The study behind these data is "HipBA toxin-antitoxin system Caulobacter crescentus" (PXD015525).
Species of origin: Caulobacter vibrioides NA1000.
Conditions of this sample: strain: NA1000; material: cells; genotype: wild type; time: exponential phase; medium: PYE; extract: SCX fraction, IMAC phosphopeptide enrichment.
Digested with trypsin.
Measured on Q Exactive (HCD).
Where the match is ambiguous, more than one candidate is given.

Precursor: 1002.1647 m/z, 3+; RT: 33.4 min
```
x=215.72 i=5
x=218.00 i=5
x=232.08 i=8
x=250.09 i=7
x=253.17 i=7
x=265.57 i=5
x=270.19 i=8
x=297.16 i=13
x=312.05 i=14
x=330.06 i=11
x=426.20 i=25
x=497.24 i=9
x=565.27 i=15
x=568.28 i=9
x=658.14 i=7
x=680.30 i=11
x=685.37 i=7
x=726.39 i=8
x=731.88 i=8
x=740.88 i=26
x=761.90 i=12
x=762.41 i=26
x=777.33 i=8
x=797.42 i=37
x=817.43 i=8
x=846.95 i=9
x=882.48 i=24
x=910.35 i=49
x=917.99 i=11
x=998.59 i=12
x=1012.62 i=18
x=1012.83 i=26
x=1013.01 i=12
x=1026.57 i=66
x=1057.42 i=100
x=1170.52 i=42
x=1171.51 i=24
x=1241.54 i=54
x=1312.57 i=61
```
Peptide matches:
#1 IRPPFNTSIPAQEAAVAALFDDDFQDR, probability 90%
Modifications: none
Elemental formula: C134H202N36O43
Calculated mass: 3003.4726 Da
Error: -0.1 ppm
Intensity explained: 65%
Bonds covered: 12 of 26
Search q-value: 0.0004
Taxon: Caulobacter vibrioides
Neutral mass: 3003.472 Da
Fragment assignments:
253.17 → b2-NH3
270.19 → b2
297.16 → internal PAQ
426.20 → internal PAQE
497.24 → internal PAQEA
565.27 → y4
568.28 → internal PAQEAA
680.30 → y5
726.39 → b13²⁺
761.90 → b14²⁺
797.42 → b15²⁺
846.95 → b16²⁺
882.48 → b17²⁺
910.35 → y7
917.99 → b18²⁺
1026.57 → b9
1057.42 → y8
1241.54 → y10
1312.57 → y11